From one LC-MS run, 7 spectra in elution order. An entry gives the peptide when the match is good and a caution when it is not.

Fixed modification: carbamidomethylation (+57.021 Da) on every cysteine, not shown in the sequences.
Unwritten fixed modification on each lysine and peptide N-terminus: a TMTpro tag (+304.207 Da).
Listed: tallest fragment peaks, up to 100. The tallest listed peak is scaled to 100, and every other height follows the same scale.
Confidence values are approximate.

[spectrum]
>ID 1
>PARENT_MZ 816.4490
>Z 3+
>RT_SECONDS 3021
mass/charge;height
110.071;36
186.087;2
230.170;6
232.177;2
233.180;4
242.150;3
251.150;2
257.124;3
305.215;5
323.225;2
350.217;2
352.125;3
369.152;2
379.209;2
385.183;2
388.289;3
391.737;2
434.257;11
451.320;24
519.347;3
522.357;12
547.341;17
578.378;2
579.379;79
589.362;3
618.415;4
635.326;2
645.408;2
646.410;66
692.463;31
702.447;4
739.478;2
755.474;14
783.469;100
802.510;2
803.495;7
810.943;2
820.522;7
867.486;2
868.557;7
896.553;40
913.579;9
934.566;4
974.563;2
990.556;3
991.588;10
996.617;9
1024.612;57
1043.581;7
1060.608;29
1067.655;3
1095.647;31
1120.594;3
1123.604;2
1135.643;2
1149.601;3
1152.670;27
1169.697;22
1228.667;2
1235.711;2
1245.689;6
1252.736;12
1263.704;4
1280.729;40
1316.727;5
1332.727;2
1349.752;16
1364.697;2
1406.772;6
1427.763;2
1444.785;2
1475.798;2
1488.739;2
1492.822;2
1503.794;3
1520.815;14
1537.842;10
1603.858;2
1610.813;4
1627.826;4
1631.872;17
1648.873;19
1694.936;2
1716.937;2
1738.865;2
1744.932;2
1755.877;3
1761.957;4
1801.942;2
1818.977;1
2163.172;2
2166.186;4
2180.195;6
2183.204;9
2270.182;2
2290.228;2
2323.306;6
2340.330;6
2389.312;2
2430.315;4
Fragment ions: no ion series assigned
Best match: no peptide assigned

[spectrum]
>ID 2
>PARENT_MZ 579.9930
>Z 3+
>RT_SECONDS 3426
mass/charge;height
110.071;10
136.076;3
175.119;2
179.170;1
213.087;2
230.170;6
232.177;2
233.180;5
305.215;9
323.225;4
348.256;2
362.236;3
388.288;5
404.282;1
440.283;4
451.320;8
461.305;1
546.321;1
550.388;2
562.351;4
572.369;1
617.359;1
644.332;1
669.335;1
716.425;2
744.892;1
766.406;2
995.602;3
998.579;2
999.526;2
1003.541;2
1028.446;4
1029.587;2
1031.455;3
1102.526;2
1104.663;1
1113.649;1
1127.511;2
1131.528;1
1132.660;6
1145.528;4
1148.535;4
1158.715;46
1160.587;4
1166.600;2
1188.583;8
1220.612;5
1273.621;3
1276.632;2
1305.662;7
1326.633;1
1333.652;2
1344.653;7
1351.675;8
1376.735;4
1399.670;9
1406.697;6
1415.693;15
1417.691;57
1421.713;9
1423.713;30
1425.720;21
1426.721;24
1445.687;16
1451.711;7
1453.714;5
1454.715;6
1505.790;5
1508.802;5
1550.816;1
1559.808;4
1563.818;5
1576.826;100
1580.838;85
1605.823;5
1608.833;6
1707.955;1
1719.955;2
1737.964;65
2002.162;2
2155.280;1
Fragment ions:
1737.96,precursor+
305.22,cleaved tag
1188.58,b9+
451.32,y1+
1160.59,a9+
1376.74,y10+
136.08,imm. Y
362.24,b1+
550.39,y2+
1029.59,y7+
766.41,b5+
546.32,b3+
Best match: GPSYGLSAEVK, carrying a sodium ion in place of a proton (+21.982 Da) at an undetermined site [40%]; or none of these [60%]

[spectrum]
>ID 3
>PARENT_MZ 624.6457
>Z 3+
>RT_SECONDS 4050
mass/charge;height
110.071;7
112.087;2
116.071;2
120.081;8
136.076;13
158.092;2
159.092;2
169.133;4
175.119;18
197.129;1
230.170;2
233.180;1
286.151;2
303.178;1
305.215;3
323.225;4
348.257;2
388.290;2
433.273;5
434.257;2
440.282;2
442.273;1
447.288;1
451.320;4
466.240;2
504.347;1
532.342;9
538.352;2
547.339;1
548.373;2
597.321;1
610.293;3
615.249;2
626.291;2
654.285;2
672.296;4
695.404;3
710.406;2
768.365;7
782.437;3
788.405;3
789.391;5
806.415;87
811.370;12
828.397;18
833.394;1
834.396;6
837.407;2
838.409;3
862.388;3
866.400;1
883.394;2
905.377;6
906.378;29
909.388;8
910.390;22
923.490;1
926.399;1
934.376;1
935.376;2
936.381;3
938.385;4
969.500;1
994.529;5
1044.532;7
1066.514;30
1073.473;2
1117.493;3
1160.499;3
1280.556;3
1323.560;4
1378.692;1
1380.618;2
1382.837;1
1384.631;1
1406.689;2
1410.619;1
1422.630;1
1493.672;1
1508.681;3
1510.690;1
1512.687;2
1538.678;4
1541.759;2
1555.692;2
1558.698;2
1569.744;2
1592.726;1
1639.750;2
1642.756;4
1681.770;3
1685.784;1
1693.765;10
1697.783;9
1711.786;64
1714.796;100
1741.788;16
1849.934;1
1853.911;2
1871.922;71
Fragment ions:
806.42,y7+
1871.92,precursor+
1066.51,b7+
175.12,y1+
136.08,imm. Y
532.34,b3+
120.08,imm. F
433.27,b2+
789.39,y7-NH3+
1323.56,y11-NH3+
610.29,y5+
695.40,b4+
1160.50,y10-NH3+
782.44,b5+
305.22,cleaved tag
788.41,y7-H2O+
112.09,imm. R-NH3
1541.76,a12+
1406.69,b11+
158.09,y1-NH3+
286.15,y2-NH3+
1569.74,b12+
466.24,y3+
1073.47,y9-NH3+
1422.63,y12-NH3+
926.40,y8-NH3+
504.35,a3+
1378.69,a11+
1493.67,y13-NH3+
1510.69,y13+
303.18,y2+
Best match: GAVYSFDPVGSYQR with a sodium ion in place of a proton (+21.982 Da); the site is not settled [90%]

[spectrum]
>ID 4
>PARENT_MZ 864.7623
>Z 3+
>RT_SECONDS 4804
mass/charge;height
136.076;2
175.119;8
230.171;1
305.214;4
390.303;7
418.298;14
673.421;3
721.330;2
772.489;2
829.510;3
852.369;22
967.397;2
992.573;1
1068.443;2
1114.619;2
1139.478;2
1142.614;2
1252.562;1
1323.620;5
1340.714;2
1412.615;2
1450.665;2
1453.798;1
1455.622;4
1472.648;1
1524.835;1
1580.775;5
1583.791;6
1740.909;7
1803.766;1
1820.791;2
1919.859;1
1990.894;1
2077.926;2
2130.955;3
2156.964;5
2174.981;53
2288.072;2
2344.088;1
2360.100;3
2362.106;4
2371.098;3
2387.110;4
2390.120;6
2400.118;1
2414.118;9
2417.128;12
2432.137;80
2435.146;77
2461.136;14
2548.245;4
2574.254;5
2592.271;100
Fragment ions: no ion series assigned
Best match: no confident match

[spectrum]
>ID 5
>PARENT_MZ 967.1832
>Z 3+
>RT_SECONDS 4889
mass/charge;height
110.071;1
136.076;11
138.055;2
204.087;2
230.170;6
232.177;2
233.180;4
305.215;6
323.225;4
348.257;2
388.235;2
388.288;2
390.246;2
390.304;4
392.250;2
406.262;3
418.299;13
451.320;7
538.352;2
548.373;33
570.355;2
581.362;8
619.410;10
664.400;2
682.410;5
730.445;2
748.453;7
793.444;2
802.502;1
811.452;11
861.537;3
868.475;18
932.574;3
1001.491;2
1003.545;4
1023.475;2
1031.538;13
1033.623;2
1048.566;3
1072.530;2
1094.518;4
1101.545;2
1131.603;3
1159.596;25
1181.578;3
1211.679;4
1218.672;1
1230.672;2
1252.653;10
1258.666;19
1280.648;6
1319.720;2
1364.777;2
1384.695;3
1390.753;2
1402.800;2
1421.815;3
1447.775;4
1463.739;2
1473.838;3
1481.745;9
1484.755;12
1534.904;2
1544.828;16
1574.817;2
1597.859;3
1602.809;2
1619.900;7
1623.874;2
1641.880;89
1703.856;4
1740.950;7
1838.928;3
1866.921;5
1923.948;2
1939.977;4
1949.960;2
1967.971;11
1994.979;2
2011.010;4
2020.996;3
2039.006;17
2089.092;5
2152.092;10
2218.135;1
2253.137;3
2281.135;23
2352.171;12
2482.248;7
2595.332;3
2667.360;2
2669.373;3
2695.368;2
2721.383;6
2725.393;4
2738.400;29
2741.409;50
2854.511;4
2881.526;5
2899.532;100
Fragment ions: no ion series assigned
Best match: unassigned

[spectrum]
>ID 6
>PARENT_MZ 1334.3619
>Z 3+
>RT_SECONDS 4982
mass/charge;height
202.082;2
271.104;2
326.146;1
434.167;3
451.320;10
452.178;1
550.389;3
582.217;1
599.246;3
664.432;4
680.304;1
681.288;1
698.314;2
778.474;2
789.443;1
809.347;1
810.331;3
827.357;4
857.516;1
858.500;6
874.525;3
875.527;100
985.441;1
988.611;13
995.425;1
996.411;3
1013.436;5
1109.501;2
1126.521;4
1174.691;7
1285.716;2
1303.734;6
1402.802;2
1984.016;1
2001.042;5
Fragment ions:
875.53,y5+
988.61,y6+
451.32,y1+
1174.69,y7+
1303.73,y8+
858.50,y5-NH3+
664.43,y3+
550.39,y2+
778.47,y4+
1402.80,y9+
1285.72,y8-H2O+
1984.02,y14-H2O+
326.15,int. PNN
Best match: EVDEQM[Oxidation]LSVQSKN[Deamidated]SSYFVEWIPNNVK selected as M+1 [30%]; or EVDEQM[Oxidation]LSVQ[Deamidated]SKNSSYFVEWIPNNVK selected as M+1 [25%]; or EVDEQ[Deamidated]M[Oxidation]LSVQSKNSSYFVEWIPNNVK selected as M+1 [20%]; or EVDEQM[Oxidation]LSVQSKNSSYFVEWIPNNVK selected as M+2 [10%]

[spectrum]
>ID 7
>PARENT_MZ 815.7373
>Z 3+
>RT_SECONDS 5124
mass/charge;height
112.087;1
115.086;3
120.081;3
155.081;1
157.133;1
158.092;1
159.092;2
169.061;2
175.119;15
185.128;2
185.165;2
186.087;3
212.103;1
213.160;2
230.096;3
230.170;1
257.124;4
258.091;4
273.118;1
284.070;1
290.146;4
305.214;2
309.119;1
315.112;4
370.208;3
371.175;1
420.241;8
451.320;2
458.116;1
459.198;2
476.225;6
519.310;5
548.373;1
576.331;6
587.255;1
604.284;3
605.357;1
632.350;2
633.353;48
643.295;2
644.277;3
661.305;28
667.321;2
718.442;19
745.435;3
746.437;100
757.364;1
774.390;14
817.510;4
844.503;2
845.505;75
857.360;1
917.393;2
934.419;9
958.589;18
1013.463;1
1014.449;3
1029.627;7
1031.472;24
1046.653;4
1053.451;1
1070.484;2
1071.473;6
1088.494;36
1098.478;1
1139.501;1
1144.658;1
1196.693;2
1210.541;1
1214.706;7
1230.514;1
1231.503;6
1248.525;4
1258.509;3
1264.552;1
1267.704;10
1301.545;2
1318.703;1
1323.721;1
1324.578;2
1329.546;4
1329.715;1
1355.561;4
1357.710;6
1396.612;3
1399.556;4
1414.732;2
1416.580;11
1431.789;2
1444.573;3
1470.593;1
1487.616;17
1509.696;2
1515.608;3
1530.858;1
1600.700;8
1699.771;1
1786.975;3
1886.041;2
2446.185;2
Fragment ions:
746.44,b5+
845.51,b6+
633.35,b4+
1088.49,y9+
661.31,y5+
1031.47,y8+
718.44,a5+
958.59,b7+
1487.62,y13+
175.12,y1+
774.39,y6+
1416.58,y12+
934.42,y7+
420.24,b1+
1600.70,y14+
1029.63,b8+
1357.71,b11+
576.33,b3+
1231.50,y10-NH3+
1071.47,y9-NH3+
476.23,y3+
519.31,b2+
258.09,int. PC
315.11,int. CGP
1248.53,y10+
1399.56,y12-NH3+
290.15,y2+
817.51,a6+
1014.45,y8-NH3+
644.28,y5-NH3+
604.28,y4+
186.09,int. GQ
230.10,int. PC-CO
1070.48,y9-H2O+
185.17,int. IV-CO
1414.73,b12+
213.16,int. IV
643.30,y5-H2O+
185.13,int. LA
459.20,y3-NH3+
1301.55,y11-H2O+
169.06,int. AN[Ammonia-loss]
159.09,imm. W
917.39,y7-NH3+
305.21,cleaved tag
158.09,y1-NH3+
1699.77,y15+
587.26,y4-NH3+
155.08,int. GP
273.12,y2-NH3+
157.13,int. LA-CO
1470.59,y13-NH3+
1329.72,a11+
605.36,a4+
112.09,imm. R-NH3
757.36,y6-NH3+
1230.51,y10-H2O+
1013.46,y8-H2O+
371.18,int. PCI
Best match: DVGGIVLAN[Ammonia-loss]ACGPCIGQWDR [75%]; or none of these [25%]

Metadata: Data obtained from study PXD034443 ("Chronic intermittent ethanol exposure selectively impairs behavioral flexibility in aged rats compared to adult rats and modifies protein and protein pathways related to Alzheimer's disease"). Organism(s): Rattus norvegicus. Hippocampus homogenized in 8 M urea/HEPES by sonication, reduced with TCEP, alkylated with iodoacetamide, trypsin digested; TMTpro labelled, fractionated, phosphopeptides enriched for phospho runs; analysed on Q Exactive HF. Proteolysis: trypsin. Spectra from Q Exactive HF.